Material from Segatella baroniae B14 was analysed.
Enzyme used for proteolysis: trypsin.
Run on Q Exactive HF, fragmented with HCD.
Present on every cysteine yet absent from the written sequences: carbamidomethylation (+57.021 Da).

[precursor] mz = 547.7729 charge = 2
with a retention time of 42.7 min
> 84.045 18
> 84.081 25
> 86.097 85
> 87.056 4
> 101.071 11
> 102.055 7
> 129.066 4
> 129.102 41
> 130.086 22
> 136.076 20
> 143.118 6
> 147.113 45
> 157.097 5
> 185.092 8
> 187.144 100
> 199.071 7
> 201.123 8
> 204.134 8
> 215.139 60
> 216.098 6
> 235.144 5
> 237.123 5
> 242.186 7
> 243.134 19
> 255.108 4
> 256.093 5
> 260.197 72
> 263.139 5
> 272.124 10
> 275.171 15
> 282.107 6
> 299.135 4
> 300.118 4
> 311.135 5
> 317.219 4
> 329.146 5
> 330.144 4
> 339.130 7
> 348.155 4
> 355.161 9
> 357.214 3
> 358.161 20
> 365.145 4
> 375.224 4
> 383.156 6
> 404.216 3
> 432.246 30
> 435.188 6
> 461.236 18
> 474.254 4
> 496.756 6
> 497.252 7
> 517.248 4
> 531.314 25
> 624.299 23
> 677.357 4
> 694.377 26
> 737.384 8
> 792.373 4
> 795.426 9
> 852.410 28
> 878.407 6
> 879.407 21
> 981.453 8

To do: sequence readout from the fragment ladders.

The 2+ precursor at m/z 547.7729 corresponds to a neutral mass of 1093.531 Da.

y series, C-terminal end first, starting from the mass of water plus a proton (19.018):
y1 147.113: +128.095 = K
y 275.171: +128.058 = maybe Q, or A + G; order not shown
y 404.216: +129.045 = E
y 461.236: +57.020 = G
y 624.299: +163.063 = Y
y 737.384: +113.085 = L/I
y 852.410: +115.026 = D
y 981.453: +129.043 = E
Gap from the last y ion to MH+: 113.09 = L/I

With a proton (1.007) as the starting point, the b ladder from the N-terminus reads:
b2 243.134: +242.127 = maybe E + L/I, or K + N; order not shown
b3 358.161: +115.027 = D

Putting the steps together: LEDLYGE[gap 128.058]K. This is not a full sequence. Read L as L or I.

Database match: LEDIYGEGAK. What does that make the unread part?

The gap of 128.058 is GA, calculated 128.059.
The peptide's calculated mass is 1093.529 Da.

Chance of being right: 0.99
Annotation: 84.045 is Imm-E-18; 84.081 is Imm-K-17; 86.097 is Imm-L/I; 102.055 is Imm-E; 129.102 is y1-18; 130.086 is y1-17; 136.076 is Imm-Y; 147.113 is y1; 201.123 is y2-17; 215.139 is a2; 243.134 is b2; 275.171 is y3; 358.161 is b3; 404.216 is y4; 461.236 is y5; 624.299 is y6; 737.384 is y7; 852.410 is y8; 981.453 is y9